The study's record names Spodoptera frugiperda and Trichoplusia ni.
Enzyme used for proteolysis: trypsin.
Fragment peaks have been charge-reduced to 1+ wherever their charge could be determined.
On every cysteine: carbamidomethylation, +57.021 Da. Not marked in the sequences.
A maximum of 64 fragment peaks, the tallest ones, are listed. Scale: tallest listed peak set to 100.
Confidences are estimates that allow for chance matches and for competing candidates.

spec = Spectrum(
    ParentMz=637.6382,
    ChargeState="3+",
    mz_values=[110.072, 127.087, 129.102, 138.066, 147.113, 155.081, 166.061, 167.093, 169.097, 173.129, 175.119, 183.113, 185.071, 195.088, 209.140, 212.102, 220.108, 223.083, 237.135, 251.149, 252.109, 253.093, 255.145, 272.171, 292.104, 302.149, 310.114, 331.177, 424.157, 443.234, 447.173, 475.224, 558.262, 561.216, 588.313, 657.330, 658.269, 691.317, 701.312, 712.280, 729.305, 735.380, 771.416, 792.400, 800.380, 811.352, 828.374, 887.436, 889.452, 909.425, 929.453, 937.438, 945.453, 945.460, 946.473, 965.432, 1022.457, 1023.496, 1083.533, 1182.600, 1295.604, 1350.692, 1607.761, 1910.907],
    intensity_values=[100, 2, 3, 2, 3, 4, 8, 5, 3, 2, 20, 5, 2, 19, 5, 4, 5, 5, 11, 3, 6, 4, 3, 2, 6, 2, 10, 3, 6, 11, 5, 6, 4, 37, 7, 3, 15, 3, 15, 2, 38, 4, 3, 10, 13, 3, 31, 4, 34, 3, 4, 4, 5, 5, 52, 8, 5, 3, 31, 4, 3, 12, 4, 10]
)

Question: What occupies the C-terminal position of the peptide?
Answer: That is arginine (R).

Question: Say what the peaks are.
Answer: 175.119 y1 +R; 475.224 y4 +AND; 588.313 y5 +L; 735.380 y6 +F; 792.400 y7 +G; 889.452 y8 +P; 946.473 y9 +G; 1083.533 y10 +H; 1182.600 y11 +V; 1350.692 y13 +PA; 195.088 b2 +HG; 310.114 b3 +D; 447.173 b4 +H; 561.216 b5 +N; 658.269 b6 +P; 729.305 b7 +A; 828.374 b8 +V; 965.432 b9 +H; 1022.457 b10 +G; 929.453 y9-NH3; 292.104 b3-H2O; 712.280 b7-NH3; 811.352 b8-NH3; 167.093 a2; 701.312 a7; 800.380 a8; 937.438 a9; 1910.907 prec; 127.087 GP-CO internal; 155.081 GP internal; 169.097 PA internal; 209.140 VH-CO internal; 212.102 NP internal; 237.135 VH internal; 252.109 HN internal; 253.093 DH internal; 302.149 PGF internal; 424.157 GDHN internal; 110.072 imm(H)

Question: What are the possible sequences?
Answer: HGDHNPAVHGPGFLANDR (confidence 99%)